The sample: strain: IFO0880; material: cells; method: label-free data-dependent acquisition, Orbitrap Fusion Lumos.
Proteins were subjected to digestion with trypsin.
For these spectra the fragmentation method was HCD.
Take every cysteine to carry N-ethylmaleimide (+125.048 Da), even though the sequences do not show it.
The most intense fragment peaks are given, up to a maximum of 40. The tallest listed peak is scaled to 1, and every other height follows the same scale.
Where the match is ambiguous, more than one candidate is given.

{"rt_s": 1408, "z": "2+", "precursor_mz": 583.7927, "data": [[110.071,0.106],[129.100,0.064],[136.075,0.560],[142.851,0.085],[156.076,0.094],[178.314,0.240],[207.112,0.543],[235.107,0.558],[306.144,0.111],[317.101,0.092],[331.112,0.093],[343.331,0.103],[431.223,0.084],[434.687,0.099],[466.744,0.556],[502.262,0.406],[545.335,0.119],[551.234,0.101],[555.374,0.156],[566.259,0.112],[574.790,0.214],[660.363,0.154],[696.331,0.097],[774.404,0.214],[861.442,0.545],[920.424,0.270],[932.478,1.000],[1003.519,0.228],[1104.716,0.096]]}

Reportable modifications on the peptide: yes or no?
No modifications to list.

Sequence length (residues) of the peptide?
The peptide is 10 residues long.

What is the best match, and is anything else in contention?
  YAASNDEIRK | almost certain

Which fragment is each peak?
932.48: y(8)+
136.08: Imm-Y
235.11: b(2)+
466.74: y(8)++
861.44: y(7)+
207.11: a(2)+
502.26: y(9)++
1003.52: y(9)+
574.79: precursor-H2O++
774.40: y(6)+
660.36: y(5)+
545.34: y(4)+
306.14: b(3)+
431.22: y(7)++

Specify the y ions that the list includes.
y4, y5, y6, y7, y8 and y9.

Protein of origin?
ISWI chromatin-remodeling complex ATPase ISW2 (Rt10032_c02g0943, A0A511KAE5, Rhodotorula toruloides), residues 871 to 880 (other genes whose proteins hold it: 3).

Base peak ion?
The identity of the m/z 932.478 peak is y(8)+: the last 8 residues (ASNDEIRK), charge 1+.

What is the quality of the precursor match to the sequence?
The error is -1.6 ppm relative to the theoretical m/z of 583.7937.